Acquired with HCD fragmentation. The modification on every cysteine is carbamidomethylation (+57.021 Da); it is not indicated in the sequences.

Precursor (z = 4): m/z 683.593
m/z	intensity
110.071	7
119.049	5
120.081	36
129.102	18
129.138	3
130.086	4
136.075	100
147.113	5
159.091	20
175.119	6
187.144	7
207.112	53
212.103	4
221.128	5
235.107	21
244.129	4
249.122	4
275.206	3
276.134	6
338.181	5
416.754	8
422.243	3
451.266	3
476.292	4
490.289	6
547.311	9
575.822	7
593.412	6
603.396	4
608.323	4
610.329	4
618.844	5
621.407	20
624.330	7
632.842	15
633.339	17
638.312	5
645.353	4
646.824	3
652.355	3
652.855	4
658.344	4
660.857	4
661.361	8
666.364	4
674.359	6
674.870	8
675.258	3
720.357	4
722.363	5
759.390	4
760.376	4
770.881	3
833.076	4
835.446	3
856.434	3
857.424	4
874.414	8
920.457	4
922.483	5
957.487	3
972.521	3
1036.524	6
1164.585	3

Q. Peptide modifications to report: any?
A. Yes, record oxidation on M21.

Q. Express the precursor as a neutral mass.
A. 2730.343 Da, obtained as 4 × (m/z − 1.00728).

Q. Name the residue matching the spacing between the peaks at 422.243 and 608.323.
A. Gap of 186.080 observed, consistent with residue mass 186.079 for tryptophan (W).

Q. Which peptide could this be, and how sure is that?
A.
* YASDLDKVEGLTFQQNSLNWM(+15.99)KK [0.99]

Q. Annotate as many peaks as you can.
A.
ion	m/z
imm. Y	136.075
a2	207.112
imm. F	120.081
b2	235.107
imm. W	159.091
y1-H2O	129.102
internal FQ	276.134
y8	1036.524
y5	722.363
y1	147.113
internal TF-CO	221.128
y7	922.483
b12-NH3++	638.312
y21+++	833.076
y15++	920.457
internal DK	244.129
internal TF	249.122
y1-NH3	130.086
b13++	720.357
y4	608.323
y2	275.206
y8-CH4SO	972.521
y6	835.446
y9	1164.585
y3	422.243
y12++	770.881
b12++	646.824

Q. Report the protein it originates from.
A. Angiotensinogen (AGT, P01019), residues 340 to 362.

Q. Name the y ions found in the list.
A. y1, y2, y3, y4, y5, y6, y7, y8, y9, y12, y15 and y21.

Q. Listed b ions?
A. b2, b12 and b13.

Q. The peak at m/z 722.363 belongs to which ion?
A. m/z 722.363 is assigned as y5, that is, the last 5 residues (NWMKK), charge 1+.